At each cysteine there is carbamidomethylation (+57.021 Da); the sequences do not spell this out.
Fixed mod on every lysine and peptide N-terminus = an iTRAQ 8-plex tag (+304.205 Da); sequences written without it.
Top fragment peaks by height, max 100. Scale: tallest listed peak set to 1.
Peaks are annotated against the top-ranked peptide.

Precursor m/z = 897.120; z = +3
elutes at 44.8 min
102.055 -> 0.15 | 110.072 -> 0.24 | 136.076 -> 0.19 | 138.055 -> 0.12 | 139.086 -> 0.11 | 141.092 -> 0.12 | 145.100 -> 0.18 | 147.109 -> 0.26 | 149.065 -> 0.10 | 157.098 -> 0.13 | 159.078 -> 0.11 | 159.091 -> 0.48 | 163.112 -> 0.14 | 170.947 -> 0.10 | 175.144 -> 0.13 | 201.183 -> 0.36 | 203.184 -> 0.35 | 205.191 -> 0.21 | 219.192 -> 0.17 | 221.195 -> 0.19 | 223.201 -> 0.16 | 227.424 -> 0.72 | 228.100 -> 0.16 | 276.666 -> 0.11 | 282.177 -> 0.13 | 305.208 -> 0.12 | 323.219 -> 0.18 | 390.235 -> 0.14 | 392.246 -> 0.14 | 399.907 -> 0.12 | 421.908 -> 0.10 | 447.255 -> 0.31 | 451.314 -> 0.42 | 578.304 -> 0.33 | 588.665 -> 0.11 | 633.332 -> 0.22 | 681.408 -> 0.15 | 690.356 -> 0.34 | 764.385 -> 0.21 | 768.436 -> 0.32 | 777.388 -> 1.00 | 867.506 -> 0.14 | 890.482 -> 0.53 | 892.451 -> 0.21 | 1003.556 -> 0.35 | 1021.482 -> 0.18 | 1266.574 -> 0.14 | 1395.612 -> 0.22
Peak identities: 451.31 [y1] | 681.41 [y3] | 768.44 [y4] | 867.51 [y5] | 392.25 [b1] | 578.30 [b3] | 764.39 [b4] | 892.45 [b5] | 1021.48 [b6] | 1266.57 [b9] | 1395.61 [b10] | 102.06 [imm E] | 159.09 [imm W]
ID: SGEWQETSGEIQWVSTEK
Probability correct: 99%
Formula: C104[13C]14H181N29[15N]2O40; Theoretical neutral mass: 2688.3492 Da; Share of listed intensity explained: 28%; Cleavages seen: 11 of 17; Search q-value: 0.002; Observed mass: 2688.338 Da; Residues whose order the peaks leave open: G2-E3, T7-G9, I11-W13, T16-E17

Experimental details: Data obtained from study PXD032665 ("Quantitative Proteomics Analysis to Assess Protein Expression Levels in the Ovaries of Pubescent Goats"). The sample was prepared from Capra hircus. Recorded for this sample: strain: Anhui white goat; material: ovary; itraq mix: prepubertal and pubertal ovaries. The proteins had been digested by trypsin. The spectra were recorded on Q Exactive HF.